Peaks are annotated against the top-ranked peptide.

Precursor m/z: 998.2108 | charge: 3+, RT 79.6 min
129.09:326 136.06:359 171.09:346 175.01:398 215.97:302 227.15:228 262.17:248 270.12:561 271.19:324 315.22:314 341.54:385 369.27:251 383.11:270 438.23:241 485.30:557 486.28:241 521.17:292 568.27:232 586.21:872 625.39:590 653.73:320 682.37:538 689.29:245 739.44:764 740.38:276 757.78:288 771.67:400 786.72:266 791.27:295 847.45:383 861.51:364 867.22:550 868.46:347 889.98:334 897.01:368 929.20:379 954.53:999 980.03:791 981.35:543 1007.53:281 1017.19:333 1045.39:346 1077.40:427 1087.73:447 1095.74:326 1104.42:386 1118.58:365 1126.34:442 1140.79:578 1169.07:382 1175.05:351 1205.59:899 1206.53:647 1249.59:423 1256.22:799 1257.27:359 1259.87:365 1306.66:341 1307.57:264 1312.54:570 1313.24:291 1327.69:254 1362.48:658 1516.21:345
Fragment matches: 175.01 -> y1 +R | 262.17 -> y2 +S | 682.37 -> y6 | 739.44 -> y7 +G | 1095.74 -> y10 +DLQ | 1249.59 -> y12 +PG | 625.39 -> y12^2+ | 1306.66 -> y13 +G | 1205.59 -> y22^2+ | 1256.22 -> y23^2+ +T | 1312.54 -> y24^2+ +L | 1362.48 -> y25^2+ +V | 171.09 -> b2 +GL | 270.12 -> b3 +V | 369.27 -> b4 +V | 568.27 -> y5-NH3 | 791.27 -> b8-H2O | 136.06 -> imm(Y) | 740.38 -> y7 isotope | 1307.57 -> y13 isotope
Candidates, best first:
#1 GLVVLTPERSYTLEQGPGDLQGPPIISR (0.90)
Modifications: none; Chemical formula: C133H218N36O42; Monoisotopic mass: 2991.6029 Da; Error: +2.5 ppm; Intensity explained: 34%; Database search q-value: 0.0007; Protein: Disintegrin and metalloproteinase domain-containing protein 15 (ADAM15, Q13444); Residues: 141-168

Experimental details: Derived from Homo sapiens. Enzyme: trypsin. MS/MS on Orbitrap Fusion, fragmentation by HCD. MS2 resolution: low (0.5 m/z tolerance).